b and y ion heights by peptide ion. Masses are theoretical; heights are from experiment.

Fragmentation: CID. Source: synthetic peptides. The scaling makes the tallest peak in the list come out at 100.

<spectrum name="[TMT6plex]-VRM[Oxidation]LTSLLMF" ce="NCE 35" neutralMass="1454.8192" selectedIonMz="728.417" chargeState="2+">
<mzs>297.127 329.239 410.211 467.273 485.340 523.295 564.301 580.357 610.327 632.375 645.877 711.375 745.459 846.507 933.539 1046.623 1127.595 1159.707 1290.748</mzs>
<intensities>5 1 1 4 1 21 2 70 4 8 100 33 1 2 1 8 2 17 1</intensities>
<assignment>"y2" "b1" "y3" "b6 2+" "b2" "y4" "y9 2+" "b8 2+" "y5" "b3" "b9 2+" "y6" "b4" "b5" "b6" "b7" "y9" "b8" "b9"</assignment>
</spectrum>

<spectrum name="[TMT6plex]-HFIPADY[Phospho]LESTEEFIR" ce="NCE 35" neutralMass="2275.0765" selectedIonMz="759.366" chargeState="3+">
<mzs>282.661 288.203 314.194 362.721 367.229 397.706 398.239 435.271 441.222 455.753 505.743 514.298 562.285 564.314 577.268 627.382 633.810 683.800 693.357 698.331 724.434 741.313 741.847 776.832 792.371 794.404 795.471 825.358 856.892 881.436 910.498 921.413 955.435 994.948 1010.479 1051.490 1123.563 1153.528 1266.612 1366.593 1395.655 1481.620 1482.687</mzs>
<intensities>2 5 1 1 2 1 4 12 2 6 4 9 5 20 39 78 28 5 33 100 19 57 46 4 4 23 14 95 12 51 6 37 6 47 32 67 5 4 3 2 2 2 1</intensities>
<assignment>"y4 2+" "y2" "b3 2+" "b4 2+" "b1" "y6 2+" "b5 2+" "y3" "y7 2+" "b6 2+" "y8 2+" "b2" "y9 2+" "y4" "b7 2+" "b3" "b8 2+" "y10 2+" "y5" "b9 2+" "b4" "y11 2+" "b10 2+" "y12 2+" "b11 2+" "y6" "b5" "y13 2+" "b12 2+" "y7" "b6" "b13 2+" "y15 2+" "b14 2+" "y8" "b15 2+" "y9" "b7" "b8" "y10" "b9" "y11" "b10"</assignment>
</spectrum>

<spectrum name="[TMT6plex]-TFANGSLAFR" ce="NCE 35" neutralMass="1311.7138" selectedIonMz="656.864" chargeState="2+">
<mzs>322.187 331.218 393.224 478.286 506.309 549.323 593.341 650.362 663.366 720.388 764.405 807.420 835.442 920.504 982.510 991.541 1138.609</mzs>
<intensities>6 44 8 42 9 36 9 22 16 19 43 62 63 54 100 100 42</intensities>
<assignment>"y2" "b1" "y3" "b2" "y4" "b3" "y5" "y6" "b4" "b5" "y7" "b6" "y8" "b7" "y9" "b8" "b9"</assignment>
</spectrum>

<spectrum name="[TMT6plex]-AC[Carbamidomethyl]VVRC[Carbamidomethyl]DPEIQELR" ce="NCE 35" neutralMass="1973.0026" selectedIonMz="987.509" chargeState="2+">
<mzs>288.203 545.304 560.306 658.388 659.375 779.389 815.476 843.911 884.484 900.453 999.511 1090.533 1159.541 1316.629 1686.814 1799.898</mzs>
<intensities>1 2 1 10 5 1 2 4 100 3 3 96 1 4 4 2</intensities>
<assignment>"y2" "y4" "b3" "y5" "b4" "b11 2+" "b5" "b12 2+" "y7" "b13 2+" "y8" "b7" "y9" "b9" "b12" "b13"</assignment>
</spectrum>

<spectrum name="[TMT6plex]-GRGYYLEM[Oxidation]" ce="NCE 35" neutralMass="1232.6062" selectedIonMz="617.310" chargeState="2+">
<mzs>295.096 408.180 413.724 443.293 470.266 500.314 534.787 571.243 663.378 826.441 939.525 1068.568</mzs>
<intensities>3 1 4 3 14 1 100 4 2 4 9 11</intensities>
<assignment>"y2" "y3" "b5 2+" "b2" "b6 2+" "b3" "b7 2+" "y4" "b4" "b5" "b6" "b7"</assignment>
</spectrum>

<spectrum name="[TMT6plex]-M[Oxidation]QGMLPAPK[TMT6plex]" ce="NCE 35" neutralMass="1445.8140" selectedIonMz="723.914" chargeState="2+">
<mzs>376.276 377.206 377.755 471.786 473.328 505.264 544.366 562.286 641.418 754.502 806.410 885.543 903.463 942.564 974.500 1070.623 1071.553</mzs>
<intensities>8 8 1 1 88 4 5 4 100 18 51 6 3 12 27 9 5</intensities>
<assignment>"y1" "b1" "y5 2+" "y7 2+" "y2" "b2" "y3" "b3" "y4" "y5" "b5" "y6" "b6" "y7" "b7" "y8" "b8"</assignment>
</spectrum>

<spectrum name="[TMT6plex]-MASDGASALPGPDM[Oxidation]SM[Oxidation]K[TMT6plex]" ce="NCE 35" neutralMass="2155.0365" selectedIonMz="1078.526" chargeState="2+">
<mzs>361.211 376.276 432.248 519.280 562.270 610.343 634.307 691.328 757.379 762.365 849.397 872.406 898.424 920.435 969.458 1026.480 1033.519 1123.532 1130.571 1187.593 1236.617 1307.654 1394.686 1399.672 1465.723 1522.744</mzs>
<intensities>2 2 3 3 2 2 50 3 9 8 10 1 1 29 4 4 100 57 2 3 7 3 8 13 1 21</intensities>
<assignment>"b1" "y1" "b2" "b3" "y8 2+" "y3" "b4" "b5" "y4" "b6" "b7" "y5" "y16 2+" "b8" "y6" "y7" "b9" "y8" "b10" "b11" "y9" "y10" "y11" "b13" "y12" "y13"</assignment>
</spectrum>

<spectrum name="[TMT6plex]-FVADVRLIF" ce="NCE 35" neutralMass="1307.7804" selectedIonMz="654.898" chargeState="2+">
<mzs>377.239 459.274 476.307 515.816 547.344 548.355 572.358 647.424 662.371 761.440 762.451 833.488 932.556</mzs>
<intensities>15 10 9 8 7 3 29 100 96 2 2 3 5</intensities>
<assignment>"b1" "b6 2+" "b2" "b7 2+" "b3" "y4" "b8 2+" "y5" "b4" "b5" "y6" "y7" "y8"</assignment>
</spectrum>

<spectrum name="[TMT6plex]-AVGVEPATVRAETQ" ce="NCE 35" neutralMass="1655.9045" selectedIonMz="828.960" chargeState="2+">
<mzs>301.207 400.276 457.297 556.366 604.305 605.361 640.880 685.408 703.373 705.401 755.925 782.461 804.421 853.498 875.458 954.546 972.511 1053.614 1101.553 1200.622 1257.643 1356.712 1409.795</mzs>
<intensities>22 20 24 30 5 20 5 91 4 42 14 4 5 7 2 10 100 7 27 9 45 26 1</intensities>
<assignment>"b1" "b2" "b3" "b4" "y5" "b10 2+" "b11 2+" "b5" "y6" "b12 2+" "b13 2+" "b6" "y7" "b7" "y8" "b8" "y9" "b9" "y10" "y11" "y12" "y13" "b12"</assignment>
</spectrum>

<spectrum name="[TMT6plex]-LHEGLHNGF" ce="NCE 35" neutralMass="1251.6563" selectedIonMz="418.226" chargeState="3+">
<mzs>166.086 223.108 240.660 305.182 322.661 333.692 337.151 343.254 387.182 390.234 455.712 458.764 474.210 480.313 515.785 544.296 587.294 609.356 644.315 773.358 779.461</mzs>
<intensities>14 17 57 69 9 17 17 23 17 40 9 100 6 69 46 94 6 6 29 17 11</intensities>
<assignment>"y1" "y2" "b2 2+" "b3 2+" "y6 2+" "b4 2+" "y3" "b1" "y7 2+" "b5 2+" "y8 2+" "b6 2+" "y4" "b2" "b7 2+" "b8 2+" "y5" "b3" "y6" "y7" "b5"</assignment>
</spectrum>